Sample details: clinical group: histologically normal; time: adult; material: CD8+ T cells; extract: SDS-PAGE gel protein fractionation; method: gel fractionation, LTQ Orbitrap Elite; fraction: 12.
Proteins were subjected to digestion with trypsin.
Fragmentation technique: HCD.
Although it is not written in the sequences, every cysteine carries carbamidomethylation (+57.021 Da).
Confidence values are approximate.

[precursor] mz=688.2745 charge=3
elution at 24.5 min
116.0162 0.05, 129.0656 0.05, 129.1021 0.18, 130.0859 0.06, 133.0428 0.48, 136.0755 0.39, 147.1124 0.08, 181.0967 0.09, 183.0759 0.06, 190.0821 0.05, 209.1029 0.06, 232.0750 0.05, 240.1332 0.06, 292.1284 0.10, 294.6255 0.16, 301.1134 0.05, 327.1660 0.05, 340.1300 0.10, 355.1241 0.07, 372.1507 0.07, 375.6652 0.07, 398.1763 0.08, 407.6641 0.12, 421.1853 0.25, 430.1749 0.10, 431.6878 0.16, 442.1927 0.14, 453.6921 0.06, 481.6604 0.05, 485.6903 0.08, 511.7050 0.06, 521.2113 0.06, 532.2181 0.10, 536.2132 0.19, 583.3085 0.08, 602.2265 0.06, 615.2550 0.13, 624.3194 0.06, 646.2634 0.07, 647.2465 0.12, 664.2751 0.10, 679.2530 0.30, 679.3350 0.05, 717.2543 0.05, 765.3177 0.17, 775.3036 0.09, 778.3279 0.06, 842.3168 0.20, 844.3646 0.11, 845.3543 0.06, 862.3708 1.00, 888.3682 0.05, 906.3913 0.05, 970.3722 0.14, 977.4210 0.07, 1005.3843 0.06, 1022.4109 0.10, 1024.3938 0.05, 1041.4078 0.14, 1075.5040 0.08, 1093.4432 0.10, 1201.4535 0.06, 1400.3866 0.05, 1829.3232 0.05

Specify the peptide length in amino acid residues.
Length: 16 residues.

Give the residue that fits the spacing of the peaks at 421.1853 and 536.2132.
Observed difference: 115.0279. Matching residue: aspartate (D). Residue mass: 115.0269.

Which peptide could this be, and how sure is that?
KENCM[+15.9949]YQACPTQDCNK 0.99

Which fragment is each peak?
147.1124: y1 +K; 421.1853: y3 +CN; 536.2132: y4 +D; 664.2751: y5 +Q; 765.3177: y6 +T; 862.3708: y7 +P; 431.6878: y7++; 1022.4109: y8 +C; 511.7050: y8++; 1093.4432: y9 +A; 532.2181: b4; 679.2530: b5 +M[+15.9949]; 340.1300: b5++; 842.3168: b6 +Y; 970.3722: b7 +Q; 485.6903: b7++; 1041.4078: b8 +A; 521.2113: b8++; 129.1021: y1-H2O; 130.0859: y1-NH3; 646.2634: y5-H2O; 647.2465: y5-NH3; 844.3646: y7-H2O; 1005.3843: y8-NH3; 240.1332: b2-H2O; 615.2550: b5-CH4SO; 1024.3938: b8-NH3; 232.0750: internal AC; 292.1284: internal YQ; 327.1660: internal PTQ; 430.1749: internal ACPT; 442.1927: internal PTQD; 602.2265: internal PTQDC; 133.0428: Imm-C(cam); 136.0755: Imm-Y

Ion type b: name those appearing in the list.
b4, b5, b6, b7 and b8.

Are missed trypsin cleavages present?
1, on the C-terminal side of K1.

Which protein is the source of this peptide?
Replication protein A 70 kDa DNA-binding subunit (RPA1, P27694), residues 473 to 488.